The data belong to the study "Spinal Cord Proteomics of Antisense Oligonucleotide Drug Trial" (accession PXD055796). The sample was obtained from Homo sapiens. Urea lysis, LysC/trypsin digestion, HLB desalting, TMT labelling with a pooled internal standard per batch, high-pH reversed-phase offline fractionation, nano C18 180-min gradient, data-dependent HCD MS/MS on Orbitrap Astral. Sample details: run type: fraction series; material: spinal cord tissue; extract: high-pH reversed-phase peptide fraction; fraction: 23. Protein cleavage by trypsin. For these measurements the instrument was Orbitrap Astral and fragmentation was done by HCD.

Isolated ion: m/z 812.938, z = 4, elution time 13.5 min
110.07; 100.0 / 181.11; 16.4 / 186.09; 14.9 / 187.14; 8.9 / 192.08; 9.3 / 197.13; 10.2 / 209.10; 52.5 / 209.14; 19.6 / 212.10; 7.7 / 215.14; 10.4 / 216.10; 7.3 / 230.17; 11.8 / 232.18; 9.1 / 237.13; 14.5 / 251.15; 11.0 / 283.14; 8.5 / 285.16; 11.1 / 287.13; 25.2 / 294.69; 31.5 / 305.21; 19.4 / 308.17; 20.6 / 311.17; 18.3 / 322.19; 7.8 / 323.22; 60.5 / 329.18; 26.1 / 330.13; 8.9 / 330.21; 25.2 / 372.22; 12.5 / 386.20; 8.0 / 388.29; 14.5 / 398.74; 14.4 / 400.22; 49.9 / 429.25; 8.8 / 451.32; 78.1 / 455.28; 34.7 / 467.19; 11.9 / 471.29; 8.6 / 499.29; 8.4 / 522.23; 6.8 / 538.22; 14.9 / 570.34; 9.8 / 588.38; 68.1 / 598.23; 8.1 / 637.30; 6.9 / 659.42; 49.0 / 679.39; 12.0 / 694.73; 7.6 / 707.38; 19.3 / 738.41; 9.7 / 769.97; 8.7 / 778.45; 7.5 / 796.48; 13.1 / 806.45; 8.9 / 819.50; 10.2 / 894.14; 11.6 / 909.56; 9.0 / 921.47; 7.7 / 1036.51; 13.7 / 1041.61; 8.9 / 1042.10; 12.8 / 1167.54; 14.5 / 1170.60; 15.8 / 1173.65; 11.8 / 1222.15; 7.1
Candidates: {"[TMTpro]-LTNAVAHVDDMPNALSALSDLHAHK[TMTpro]": "fairly high"}
Mods: a TMTpro tag on the N-terminus and a TMTpro tag on K25
Elemental formula: C129[13C]14H232N36[15N]4O43S
Share of listed intensity explained: 48%
Bonds covered: 6 of 24
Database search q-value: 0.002
Protein: Hemoglobin subunit alpha (HBA1, P69905)
Order not shown by the fragments: L1-A14, L15-D20
Marked peaks: 110.07: imm H, 451.32: y1, 588.38: y2, 659.42: y3, 455.28: y5++, 294.69: y2++, 287.13: int. TNA, 330.21: y3++, 308.17: int. VAH, 305.21: cleaved tag, 1170.60: b20++, 398.74: y4++, 796.48: y4, 467.19: int. HVDD, 285.16: int. NAV, 909.56: y5, 330.13: int. VDD, 283.14: int. PNA, 499.29: y11+++, 386.20: int. TNAV, 322.19: int. LHA